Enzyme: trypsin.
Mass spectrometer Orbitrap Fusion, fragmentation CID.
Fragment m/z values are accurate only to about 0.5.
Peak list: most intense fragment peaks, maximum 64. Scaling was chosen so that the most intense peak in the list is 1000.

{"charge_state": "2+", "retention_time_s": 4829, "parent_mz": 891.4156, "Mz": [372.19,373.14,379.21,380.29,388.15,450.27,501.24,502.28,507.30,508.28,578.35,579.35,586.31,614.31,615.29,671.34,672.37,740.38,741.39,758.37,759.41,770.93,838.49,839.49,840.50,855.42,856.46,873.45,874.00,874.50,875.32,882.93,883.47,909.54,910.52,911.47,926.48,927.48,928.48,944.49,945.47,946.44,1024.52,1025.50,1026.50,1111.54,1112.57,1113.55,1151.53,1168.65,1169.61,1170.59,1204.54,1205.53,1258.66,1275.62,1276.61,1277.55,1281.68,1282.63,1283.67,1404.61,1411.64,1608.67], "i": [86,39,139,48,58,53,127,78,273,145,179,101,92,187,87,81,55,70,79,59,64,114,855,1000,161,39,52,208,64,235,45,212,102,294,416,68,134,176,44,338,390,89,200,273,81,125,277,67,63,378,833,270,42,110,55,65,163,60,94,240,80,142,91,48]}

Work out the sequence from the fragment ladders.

The precursor ion (m/z 891.4156, charge 2+) has a neutral mass of 1780.817 Da.

The y series is read from the C-terminus and starts from water plus a proton (19.018):
y 379.21: +360.19 = unidentified residues
y 450.27: +71.06 = A
y 507.30: +57.03 = G
y 578.35: +71.05 = A
y 741.39: +163.04 = Y
y 838.49: +97.10 = P
y 909.54: +71.05 = A
y 1024.52: +114.98 = D
y 1111.54: +87.02 = S
y 1168.65: +57.11 = G
y 1281.68: +113.03 = L/I
Whole peptide (MH+) minus the last y ion: 500.14 = unidentified residues

The b ions, taken from the N-terminus, build up from a proton (1.007):
b 372.19: +371.18 = unidentified residues
b 501.24: +129.05 = E
b 614.31: +113.07 = L/I
b 671.34: +57.03 = G
b 758.37: +87.03 = S
b 873.45: +115.08 = D
b 944.49: +71.04 = A
b 1204.54: +260.05 = a gap that fits E + M, or F + L/I, or L/I + M(+15.99), or P + Y (order open)
b 1275.62: +71.08 = A

Sequence with mass gaps: [371.18]ELGSDAPYAGA[360.19]. L = Leu or Ile.

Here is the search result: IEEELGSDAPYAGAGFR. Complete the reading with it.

371.18 Da is IEE, whose residues add up to 371.169.
360.19 Da is GFR, whose residues add up to 360.191.
Calculated mass 1780.827 Da; observed 1780.817 Da.

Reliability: 99%
Ions assigned:
838.49	y8
1168.65	y12
944.49	b9
909.54	y9
507.30	y5
873.45	b8
1024.52	y10
614.31	b5
578.35	y6
379.21	y3
926.48	b9-H2O
501.24	b4
1111.54	y11
1281.68	y13
586.31	a5
615.29	b5 isotope
372.19	b3
671.34	b6
741.39	y7
740.38	b7-H2O
1275.62	b12
1151.53	y12-NH3
758.37	b7
1258.66	b12-NH3
450.27	y4
856.46	b8-NH3
380.29	y3 isotope
1204.54	b11
855.42	b8-H2O